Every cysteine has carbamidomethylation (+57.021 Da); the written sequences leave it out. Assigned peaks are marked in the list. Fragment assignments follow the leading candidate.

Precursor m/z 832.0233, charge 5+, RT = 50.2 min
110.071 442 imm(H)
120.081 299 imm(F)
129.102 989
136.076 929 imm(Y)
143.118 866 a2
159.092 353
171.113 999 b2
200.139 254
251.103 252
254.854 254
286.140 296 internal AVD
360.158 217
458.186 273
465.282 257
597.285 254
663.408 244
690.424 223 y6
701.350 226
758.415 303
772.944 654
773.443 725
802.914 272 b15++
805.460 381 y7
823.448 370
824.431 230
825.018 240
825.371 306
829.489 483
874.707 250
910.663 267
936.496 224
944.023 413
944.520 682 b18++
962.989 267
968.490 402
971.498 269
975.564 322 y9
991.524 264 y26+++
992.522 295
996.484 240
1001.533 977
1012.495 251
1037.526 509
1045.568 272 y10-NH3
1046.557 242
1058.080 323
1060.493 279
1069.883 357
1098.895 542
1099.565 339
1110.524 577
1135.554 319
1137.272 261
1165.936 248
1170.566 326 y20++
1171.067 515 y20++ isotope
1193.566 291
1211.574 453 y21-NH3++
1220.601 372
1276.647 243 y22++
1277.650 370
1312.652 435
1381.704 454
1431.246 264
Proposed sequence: VAVDYN[+0.9840]SLSPHLVHALVATEDERFYEHSGIDFIALAR
Confidence: 25%
Measured neutral mass: 4155.080 Da

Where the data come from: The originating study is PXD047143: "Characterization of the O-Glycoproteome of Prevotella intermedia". The sample was taken from Prevotella intermedia ATCC 25611 = DSM 20706. Conditions of this sample: strain: ATCC 25611. The digesting enzyme was trypsin. Which instrument? Orbitrap Fusion Lumos.